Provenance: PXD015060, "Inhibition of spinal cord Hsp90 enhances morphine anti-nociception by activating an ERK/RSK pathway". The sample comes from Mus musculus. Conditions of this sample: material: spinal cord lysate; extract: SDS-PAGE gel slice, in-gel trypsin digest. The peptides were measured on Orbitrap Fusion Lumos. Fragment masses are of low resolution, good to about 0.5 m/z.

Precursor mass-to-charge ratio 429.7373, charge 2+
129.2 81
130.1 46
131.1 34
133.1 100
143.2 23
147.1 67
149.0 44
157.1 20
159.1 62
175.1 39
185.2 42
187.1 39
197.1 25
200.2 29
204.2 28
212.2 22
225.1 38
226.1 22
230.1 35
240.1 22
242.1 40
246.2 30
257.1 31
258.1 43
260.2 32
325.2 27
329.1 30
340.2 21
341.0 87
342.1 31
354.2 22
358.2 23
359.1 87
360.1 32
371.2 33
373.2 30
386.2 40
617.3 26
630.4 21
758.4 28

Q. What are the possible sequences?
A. {"IQEELAR": "90%", "EAGAK[+42.0106]NVK": "5%"}

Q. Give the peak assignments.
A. y1-H2O (157.1); y1 (175.1); b2-NH3 (225.1); b2 (242.1); y2 (246.2); b3-NH3 (354.2); y3 (359.1); b3 (371.2); y6++ (373.2); y5 (617.3)